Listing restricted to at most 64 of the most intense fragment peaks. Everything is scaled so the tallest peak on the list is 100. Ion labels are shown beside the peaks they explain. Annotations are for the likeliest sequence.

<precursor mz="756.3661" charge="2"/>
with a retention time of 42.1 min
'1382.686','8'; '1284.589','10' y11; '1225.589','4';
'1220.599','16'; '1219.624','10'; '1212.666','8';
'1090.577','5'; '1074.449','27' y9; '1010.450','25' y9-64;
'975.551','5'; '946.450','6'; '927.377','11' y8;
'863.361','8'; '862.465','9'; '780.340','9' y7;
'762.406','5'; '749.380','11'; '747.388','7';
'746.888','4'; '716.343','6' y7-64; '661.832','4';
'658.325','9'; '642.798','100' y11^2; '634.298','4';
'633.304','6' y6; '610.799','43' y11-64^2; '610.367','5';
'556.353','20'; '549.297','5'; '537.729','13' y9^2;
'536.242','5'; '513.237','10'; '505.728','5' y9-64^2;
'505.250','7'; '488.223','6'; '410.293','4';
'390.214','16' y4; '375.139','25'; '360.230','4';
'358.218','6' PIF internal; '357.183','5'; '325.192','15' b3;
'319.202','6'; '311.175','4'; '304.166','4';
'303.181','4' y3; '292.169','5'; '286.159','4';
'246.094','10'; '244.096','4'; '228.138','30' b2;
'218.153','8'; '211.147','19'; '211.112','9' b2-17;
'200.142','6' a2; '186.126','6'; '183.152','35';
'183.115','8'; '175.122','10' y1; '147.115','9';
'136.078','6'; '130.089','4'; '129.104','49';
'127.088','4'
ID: LNPIFM(ox)M(ox)QDSGAR (0.99)
Calculated mass: 1510.6908 Da; Error: +17.7 ppm; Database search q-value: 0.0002; Species: Brochothrix thermosphacta; Precursor neutral mass: 1510.718 Da
Likely interfering peptide: KYEDLLAETETAK [z=2] - 147.115 is y1, 218.153 is y2, 292.169 is b2, 319.202 is y3, 536.242 is b4, 549.297 is y5, 749.380 is y7, 862.465 is y8, 975.551 is y9, 1090.577 is y10, 1219.624 is y11, 1382.686 is y12

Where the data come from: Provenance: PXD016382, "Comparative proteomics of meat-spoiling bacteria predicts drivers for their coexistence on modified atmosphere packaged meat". Protein cleavage by trypsin. Instrument: Q Exactive HF-X (fragmentation by HCD).